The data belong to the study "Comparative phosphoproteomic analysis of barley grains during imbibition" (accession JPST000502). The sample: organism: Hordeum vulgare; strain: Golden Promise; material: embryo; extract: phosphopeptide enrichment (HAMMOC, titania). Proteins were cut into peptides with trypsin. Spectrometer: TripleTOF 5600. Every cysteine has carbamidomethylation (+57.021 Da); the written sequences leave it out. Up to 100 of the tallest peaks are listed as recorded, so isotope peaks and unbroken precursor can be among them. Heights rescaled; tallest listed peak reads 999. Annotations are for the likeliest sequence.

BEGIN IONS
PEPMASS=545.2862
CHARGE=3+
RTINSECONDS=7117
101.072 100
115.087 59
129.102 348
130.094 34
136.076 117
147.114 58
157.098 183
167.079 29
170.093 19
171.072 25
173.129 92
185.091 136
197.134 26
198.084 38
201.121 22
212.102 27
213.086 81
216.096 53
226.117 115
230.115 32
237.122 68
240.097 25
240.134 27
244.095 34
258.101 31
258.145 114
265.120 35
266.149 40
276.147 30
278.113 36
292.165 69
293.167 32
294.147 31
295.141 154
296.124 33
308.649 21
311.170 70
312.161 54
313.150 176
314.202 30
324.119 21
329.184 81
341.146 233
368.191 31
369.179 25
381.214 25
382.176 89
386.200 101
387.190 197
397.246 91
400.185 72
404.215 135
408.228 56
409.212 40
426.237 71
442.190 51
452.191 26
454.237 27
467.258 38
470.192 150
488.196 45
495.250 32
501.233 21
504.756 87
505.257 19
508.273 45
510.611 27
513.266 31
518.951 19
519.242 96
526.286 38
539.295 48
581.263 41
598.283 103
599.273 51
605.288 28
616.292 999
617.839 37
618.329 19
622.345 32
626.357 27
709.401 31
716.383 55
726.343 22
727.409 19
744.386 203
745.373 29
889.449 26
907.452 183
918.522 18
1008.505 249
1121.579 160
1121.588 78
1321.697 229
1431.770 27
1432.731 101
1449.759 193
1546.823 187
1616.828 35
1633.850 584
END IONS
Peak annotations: 147.114 (y1 +K), 404.215 (y3 +QE), 519.242 (y4 +D), 616.292 (y5 +P), 308.649 (y5^2), 744.386 (y6 +K), 907.452 (y7 +Y), 454.237 (y7^2), 1008.505 (y8 +T), 504.756 (y8^2), 1121.579 (y9 +I), 617.839 (y10^2 +I), 1321.697 (y11 +S), 1449.759 (y12 +Q), 1546.823 (y13 +P), 185.091 (b2 +SP), 313.150 (b3 +Q), 400.185 (b4 +S), 513.266 (b5 +I), 626.357 (b6 +I), 727.409 (b7 +T), 129.102 (y1-18), 258.145 (y2-18), 386.200 (y3-18), 387.190 (y3-17), 501.233 (y4-18), 598.283 (y5-18), 599.273 (y5-17), 889.449 (y7-18), 1431.770 (y12-18), 1432.731 (y12-17), 716.383 (y12-18^2), 167.079 (b2-18), 295.141 (b3-18), 296.124 (b3-17), 382.176 (b4-18), 495.250 (b5-18), 709.401 (b7-18), 157.098 (a2), 1633.850 (parent), 213.086 (PD internal), 216.096 (QS internal), 226.117 (PQ internal), 237.122 (TY-28 internal), 244.095 (DQ internal), 265.120 (TY internal), 292.165 (YK internal), 311.170 (QSI-18 internal), 329.184 (QSI internal), 341.146 (PDQ internal), 426.237 (PQSI internal), 470.192 (PDQE internal), 101.072 (Imm-Q), 136.076 (Imm-Y), 293.167 (YK internal 13C), 505.257 (y8^2 13C)
Proposed peptides:
1. SPQSIITYKPDQEK - 0.99
Chemical formula: C72H116N18O25
Monoisotopic mass: 1632.8359 Da
Precursor mass error: +0.5 ppm
Intensity explained: 81%
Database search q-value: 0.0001
Measured neutral mass: 1632.837 Da
Residues the ladder does not order: Q12-E13